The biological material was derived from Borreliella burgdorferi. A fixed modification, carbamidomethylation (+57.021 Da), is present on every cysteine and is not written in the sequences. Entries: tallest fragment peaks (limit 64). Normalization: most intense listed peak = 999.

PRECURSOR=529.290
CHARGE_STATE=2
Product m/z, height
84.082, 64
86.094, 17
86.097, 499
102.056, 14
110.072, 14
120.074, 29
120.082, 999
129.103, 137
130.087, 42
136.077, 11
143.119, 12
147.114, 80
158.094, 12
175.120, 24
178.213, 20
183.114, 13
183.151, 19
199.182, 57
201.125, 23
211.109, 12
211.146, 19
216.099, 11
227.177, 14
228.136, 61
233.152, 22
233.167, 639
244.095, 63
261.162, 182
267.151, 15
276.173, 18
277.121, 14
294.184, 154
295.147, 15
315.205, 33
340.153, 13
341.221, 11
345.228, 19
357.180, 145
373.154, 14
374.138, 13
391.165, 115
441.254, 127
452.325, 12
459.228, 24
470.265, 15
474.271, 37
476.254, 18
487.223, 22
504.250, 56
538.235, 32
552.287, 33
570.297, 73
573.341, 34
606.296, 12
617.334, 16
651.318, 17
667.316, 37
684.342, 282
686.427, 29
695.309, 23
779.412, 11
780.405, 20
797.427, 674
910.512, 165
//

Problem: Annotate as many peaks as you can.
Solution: 617.33 [y(5)]; 441.25 [b(3)]; 570.30 [b(4)]; 797.43 [b(6)]; 910.51 [b(7)]; 470.27 [y(4)-H2O]; 552.29 [b(4)-H2O]; 779.41 [b(6)-H2O]; 780.41 [b(6)-NH3]; 86.10 [Imm-L/I]; 102.06 [Imm-E]

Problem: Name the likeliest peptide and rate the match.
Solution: {"(ac)-IREERAIE": "high"}

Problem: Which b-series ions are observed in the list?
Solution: b3, b4, b6 and b7.

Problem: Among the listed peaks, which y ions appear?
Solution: y5.

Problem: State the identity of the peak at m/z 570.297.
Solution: m/z 570.297 is b(4): the first 4 residues (IREE), charge 1+.